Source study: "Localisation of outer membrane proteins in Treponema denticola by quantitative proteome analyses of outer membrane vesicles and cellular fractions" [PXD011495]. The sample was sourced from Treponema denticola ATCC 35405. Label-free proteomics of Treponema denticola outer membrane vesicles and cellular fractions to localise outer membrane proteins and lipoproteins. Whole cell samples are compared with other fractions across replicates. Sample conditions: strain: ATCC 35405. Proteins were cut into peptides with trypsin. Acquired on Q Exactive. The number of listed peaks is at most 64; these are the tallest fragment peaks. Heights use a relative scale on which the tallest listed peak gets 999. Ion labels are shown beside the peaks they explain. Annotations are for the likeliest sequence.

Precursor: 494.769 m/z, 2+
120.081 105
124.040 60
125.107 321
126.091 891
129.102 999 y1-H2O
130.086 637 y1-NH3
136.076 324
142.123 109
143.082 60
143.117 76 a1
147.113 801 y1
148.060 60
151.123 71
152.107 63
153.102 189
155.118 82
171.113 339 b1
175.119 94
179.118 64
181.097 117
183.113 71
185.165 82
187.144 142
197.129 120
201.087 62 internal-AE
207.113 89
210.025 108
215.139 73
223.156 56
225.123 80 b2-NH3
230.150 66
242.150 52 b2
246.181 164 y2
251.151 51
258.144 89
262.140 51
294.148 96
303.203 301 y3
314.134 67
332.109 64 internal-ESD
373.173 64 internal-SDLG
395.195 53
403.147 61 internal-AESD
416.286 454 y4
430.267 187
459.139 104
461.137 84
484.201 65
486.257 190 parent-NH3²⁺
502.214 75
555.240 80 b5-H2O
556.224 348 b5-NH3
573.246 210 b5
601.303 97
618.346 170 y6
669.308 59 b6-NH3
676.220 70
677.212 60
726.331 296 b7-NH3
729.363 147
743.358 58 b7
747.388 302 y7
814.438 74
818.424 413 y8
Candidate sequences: {"[Acetyl]-KAESDLGVK": "90%"}
Calculated mass: 987.5237 Da; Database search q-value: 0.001; Protein match: Membrane lipoprotein TmpC, putative (TDE_1950, Q73LB5); Residues: 56-64; Organism: Treponema denticola; Precursor neutral mass: 987.523 Da